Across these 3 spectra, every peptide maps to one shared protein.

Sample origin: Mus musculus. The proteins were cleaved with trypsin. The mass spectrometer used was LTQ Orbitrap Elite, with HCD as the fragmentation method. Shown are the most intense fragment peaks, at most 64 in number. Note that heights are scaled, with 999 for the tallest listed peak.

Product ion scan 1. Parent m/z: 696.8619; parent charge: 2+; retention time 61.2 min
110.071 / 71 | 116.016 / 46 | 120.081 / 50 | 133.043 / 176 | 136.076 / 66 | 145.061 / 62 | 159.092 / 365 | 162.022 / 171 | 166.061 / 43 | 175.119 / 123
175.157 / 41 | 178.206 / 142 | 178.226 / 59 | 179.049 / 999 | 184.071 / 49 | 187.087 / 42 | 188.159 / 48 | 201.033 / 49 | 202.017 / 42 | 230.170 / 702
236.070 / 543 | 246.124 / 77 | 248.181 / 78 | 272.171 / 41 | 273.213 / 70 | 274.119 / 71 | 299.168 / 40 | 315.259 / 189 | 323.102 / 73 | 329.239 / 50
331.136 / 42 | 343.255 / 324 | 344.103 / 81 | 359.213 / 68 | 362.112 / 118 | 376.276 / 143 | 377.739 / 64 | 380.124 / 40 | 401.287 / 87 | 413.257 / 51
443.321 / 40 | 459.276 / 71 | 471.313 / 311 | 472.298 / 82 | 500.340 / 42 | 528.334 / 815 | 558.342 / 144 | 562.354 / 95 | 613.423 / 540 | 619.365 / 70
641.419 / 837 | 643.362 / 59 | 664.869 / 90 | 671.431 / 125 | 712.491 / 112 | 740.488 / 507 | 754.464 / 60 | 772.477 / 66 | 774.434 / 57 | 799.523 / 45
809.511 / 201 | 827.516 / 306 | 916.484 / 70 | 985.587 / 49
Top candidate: (+229.16)-LQGIVSWGSGC(+57.02) (99%)
Fragment annotation: imm(C(cam)) at 133.04; int GS at 145.06; imm(W) at 159.09; y1 at 179.05; intact tag at 230.17; y2 at 236.07; int SW-CO at 246.12; int SW at 274.12; a1 at 315.26; y3 at 323.10; b1 at 343.26; y4-H2O at 362.11; y4 at 380.12; a2 at 443.32; b2 at 471.31; a3 at 500.34; b3 at 528.33; a4 at 613.42; b4 at 641.42; a5 at 712.49; b5 at 740.49; a6 at 799.52; b6-H2O at 809.51; b6 at 827.52

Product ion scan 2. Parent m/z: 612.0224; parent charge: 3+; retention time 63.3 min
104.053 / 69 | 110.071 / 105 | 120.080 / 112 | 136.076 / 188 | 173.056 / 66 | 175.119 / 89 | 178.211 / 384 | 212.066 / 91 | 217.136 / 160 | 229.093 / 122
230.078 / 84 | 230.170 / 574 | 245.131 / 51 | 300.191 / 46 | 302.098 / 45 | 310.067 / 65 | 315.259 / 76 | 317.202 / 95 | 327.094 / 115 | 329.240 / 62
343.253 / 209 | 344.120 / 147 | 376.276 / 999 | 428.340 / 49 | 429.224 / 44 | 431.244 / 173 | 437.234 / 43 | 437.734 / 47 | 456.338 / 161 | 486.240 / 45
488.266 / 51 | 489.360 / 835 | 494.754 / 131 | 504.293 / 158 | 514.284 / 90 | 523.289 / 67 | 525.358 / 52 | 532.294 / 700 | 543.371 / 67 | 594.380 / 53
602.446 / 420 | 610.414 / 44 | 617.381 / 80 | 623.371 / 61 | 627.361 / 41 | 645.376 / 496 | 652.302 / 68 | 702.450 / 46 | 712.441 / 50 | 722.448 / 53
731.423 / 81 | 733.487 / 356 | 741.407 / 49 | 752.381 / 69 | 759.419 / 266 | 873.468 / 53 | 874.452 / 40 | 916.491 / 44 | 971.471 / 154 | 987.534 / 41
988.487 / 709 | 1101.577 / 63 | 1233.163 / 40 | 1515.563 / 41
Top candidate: (+229.16)-SNTLNNDIMLIK(+229.16) (99%)
Fragment annotation: imm(M) at 104.05; int IM-CO at 217.14; int NN at 229.09; int ND at 230.08; intact tag at 230.17; int IM at 245.13; b1 at 317.20; int NND at 344.12; y1 at 376.28; b2 at 431.24; y2 at 489.36; a3 at 504.29; b3-H2O at 514.28; b3 at 532.29; y3 at 602.45; a4 at 617.38; b4-H2O at 627.36; b4 at 645.38; a5 at 731.42; y4 at 733.49; b5-H2O at 741.41; b5 at 759.42; b6 at 873.47; b7-NH3 at 971.47; b7 at 988.49; b8 at 1101.58

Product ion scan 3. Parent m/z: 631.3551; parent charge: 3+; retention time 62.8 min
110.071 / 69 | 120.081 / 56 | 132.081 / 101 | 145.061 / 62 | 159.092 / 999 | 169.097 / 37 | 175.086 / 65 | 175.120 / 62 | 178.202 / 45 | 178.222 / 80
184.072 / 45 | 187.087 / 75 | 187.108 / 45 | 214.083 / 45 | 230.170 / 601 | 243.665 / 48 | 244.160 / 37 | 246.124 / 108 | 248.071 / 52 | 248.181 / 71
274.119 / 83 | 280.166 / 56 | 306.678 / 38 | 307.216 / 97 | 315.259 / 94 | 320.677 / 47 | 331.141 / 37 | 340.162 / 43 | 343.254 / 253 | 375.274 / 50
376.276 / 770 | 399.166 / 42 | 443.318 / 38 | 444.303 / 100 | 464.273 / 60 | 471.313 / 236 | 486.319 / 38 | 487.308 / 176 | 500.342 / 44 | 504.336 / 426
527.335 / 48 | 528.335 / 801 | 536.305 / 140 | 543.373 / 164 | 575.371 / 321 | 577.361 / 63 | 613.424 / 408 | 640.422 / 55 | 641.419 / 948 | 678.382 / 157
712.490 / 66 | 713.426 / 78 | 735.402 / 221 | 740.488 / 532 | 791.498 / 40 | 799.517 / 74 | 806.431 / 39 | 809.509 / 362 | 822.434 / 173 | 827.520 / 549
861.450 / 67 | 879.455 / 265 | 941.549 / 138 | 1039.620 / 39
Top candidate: (+229.16)-LQGIVSWGSGCAQK(+229.16) (99%)
Fragment annotation: int GS at 145.06; imm(W) at 159.09; int VS-H2O at 169.10; int VS at 187.11; intact tag at 230.17; y2-NH3 2+ at 244.16; int SW-CO at 246.12; int SGC at 248.07; int SW at 274.12; a1 at 315.26; int SWG at 331.14; b1 at 343.25; y1 at 376.28; a2 at 443.32; b2 at 471.31; y2-NH3 at 487.31; a3 at 500.34; y2 at 504.34; b3 at 528.34; y3 at 575.37; a4 at 613.42; b4 at 641.42; y4 at 678.38; a5 at 712.49; y5 at 735.40; b5 at 740.49; b6-H2O at 809.51; y6 at 822.43; b6 at 827.52; y7-H2O at 861.45; y7 at 879.46

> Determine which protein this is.
Serine protease 1 (PRSS1, P00760, Bos taurus).

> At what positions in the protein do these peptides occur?
SNTLNNDIMLIK (101-112), LQGIVSWGSGC (210-220), LQGIVSWGSGCAQK (210-223).

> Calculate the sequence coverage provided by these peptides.
The sequence coverage is 26 of 246 residues, equal to 11%.